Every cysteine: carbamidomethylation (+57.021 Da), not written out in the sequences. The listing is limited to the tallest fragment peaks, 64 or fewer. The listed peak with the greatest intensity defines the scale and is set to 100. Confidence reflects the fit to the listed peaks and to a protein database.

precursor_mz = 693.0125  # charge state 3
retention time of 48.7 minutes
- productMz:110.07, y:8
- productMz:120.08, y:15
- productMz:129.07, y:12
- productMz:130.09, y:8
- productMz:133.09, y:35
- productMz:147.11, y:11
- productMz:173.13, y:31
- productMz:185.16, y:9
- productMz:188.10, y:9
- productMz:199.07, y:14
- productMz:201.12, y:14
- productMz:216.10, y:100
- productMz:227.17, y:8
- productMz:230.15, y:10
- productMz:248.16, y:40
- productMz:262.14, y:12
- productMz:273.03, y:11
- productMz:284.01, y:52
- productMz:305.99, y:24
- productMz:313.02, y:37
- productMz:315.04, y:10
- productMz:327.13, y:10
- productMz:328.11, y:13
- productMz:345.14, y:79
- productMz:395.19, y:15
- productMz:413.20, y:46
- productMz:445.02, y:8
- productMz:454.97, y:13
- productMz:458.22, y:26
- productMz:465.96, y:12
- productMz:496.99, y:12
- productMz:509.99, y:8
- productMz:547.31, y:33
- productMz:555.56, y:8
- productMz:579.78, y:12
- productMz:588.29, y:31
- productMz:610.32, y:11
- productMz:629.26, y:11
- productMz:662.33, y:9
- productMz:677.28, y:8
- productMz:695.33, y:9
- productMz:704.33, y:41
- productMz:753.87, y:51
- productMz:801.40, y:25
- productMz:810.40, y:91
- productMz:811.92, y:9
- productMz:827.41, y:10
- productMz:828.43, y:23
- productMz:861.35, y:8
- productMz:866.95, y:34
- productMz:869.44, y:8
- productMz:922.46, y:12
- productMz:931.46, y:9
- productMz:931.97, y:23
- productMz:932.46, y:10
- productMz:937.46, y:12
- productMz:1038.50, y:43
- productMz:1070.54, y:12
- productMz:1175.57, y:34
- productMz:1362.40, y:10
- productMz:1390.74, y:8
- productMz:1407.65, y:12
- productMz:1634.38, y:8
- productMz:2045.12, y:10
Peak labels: 110.07 [H immonium] | 120.08 [F immonium] | 130.09 [y(1)-NH3] | 147.11 [y(1)] | 173.13 [internal VT-CO] | 188.10 [a(2)] | 199.07 [b(2)-NH3] | 201.12 [internal VT] | 216.10 [b(2)] | 227.17 [internal II] | 230.15 [y(2)-H2O] | 248.16 [y(2)] | 327.13 [b(3)-H2O] | 328.11 [b(3)-NH3] | 345.14 [b(3)] | 458.22 [b(4)] | 547.31 [y(5)] | 579.78 [y(10)-NH3(2+)] | 588.29 [y(10)(2+)] | 662.33 [y(6)] | 695.33 [y(12)-H2O(2+)] | 704.33 [y(12)(2+)] | 753.87 [y(13)(2+)] | 801.40 [y(14)-H2O(2+)] | 810.40 [y(14)(2+)] | 866.95 [y(15)(2+)] | 922.46 [y(16)-H2O(2+)] | 931.46 [y(16)(2+)] | 937.46 [y(8)] | 1038.50 [y(9)] | 1175.57 [y(10)] | 1407.65 [y(12)]
Interpretation: TNEIIVTMHTFQDGLETK
Probability: 0.99
Modifications: none
Elemental formula: C90H145N23O31S
Monoisotopic mass: 2076.0198 Da
Mass error: -2.0 ppm
Measured neutral mass: 2076.016 Da

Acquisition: Source species: Homo sapiens. Acquired with HCD fragmentation.